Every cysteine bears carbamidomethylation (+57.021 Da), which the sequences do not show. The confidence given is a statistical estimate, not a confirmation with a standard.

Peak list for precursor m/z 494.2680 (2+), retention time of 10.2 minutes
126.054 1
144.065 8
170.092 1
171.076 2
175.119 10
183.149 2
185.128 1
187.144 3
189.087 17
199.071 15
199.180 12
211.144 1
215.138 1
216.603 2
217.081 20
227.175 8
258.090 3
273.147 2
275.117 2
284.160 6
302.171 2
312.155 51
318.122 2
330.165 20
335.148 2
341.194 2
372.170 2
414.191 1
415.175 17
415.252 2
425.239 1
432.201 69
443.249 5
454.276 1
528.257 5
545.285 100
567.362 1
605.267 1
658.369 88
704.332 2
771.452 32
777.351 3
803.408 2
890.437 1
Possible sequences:
#1 DTLILPCR, low
#2 DTIIIPCR, low
Fragment ions for the first candidate:
545.29,y4
658.37,y5
432.20,y3
312.16,b3-H2O
771.45,y6
330.17,b3
217.08,b2
189.09,a2
415.18,y3-NH3
199.07,b2-H2O
199.18,internal LI-CO
175.12,y1
227.18,internal LI
443.25,b4
528.26,y4-NH3
187.14,internal TL-CO
258.09,internal PC
183.15,internal LP-CO
318.12,y2-NH3
302.17,a3
415.25,a4
335.15,y2
273.15,y4^2
215.14,internal TL
414.19,y3-H2O
425.24,b4-H2O
211.14,internal LP

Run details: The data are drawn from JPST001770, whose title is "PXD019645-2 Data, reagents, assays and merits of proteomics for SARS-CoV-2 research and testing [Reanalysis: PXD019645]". Enzyme used for proteolysis: trypsin. Data were collected on Orbitrap Fusion Lumos.